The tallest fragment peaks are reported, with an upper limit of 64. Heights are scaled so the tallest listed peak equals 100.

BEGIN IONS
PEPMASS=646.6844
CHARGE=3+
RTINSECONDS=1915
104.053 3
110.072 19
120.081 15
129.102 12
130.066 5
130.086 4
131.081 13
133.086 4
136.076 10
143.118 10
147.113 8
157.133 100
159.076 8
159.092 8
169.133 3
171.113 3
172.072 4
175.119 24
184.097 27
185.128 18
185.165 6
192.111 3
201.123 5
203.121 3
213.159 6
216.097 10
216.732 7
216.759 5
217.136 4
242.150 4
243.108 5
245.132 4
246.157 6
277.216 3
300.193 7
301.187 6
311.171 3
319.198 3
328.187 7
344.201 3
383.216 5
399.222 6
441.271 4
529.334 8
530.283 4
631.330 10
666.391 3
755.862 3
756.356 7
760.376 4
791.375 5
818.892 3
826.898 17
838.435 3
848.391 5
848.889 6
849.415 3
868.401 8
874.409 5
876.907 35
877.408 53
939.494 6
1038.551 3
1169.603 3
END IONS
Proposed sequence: SAGIK[Succinyl]VIMVTGDHPITAK
ID confidence: very strong
Modified residues: succinylation on K5
Monoisotopic mass: 1937.0292 Da
Error: +1.1 ppm
Matched intensity: 20%
Bond coverage: 10 of 17
Peak labels: 110.072 imm. H | 131.081 a2 | 129.102 y1-H2O | 216.097 b3 | 147.113 y1 | 159.076 b2 | 529.334 y5 | 301.187 y3-H2O | 939.494 y9 | 201.123 y2-NH3 | 130.086 y1-NH3 | 311.171 b4-H2O | 666.391 y6 | 1038.551 y10 | 319.198 y3 | 838.435 y8 | 104.053 imm. M | 1169.603 y11

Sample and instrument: The sample was taken from Mus musculus. The sample: strain: C57BL/6; material: brain tissue; treatment: sham (saline injection); time: 3 days after surgery; extract: succinyllysine-enriched peptides. The protease here was trypsin. Fragment spectra were generated by HCD and measured on Q Exactive HF.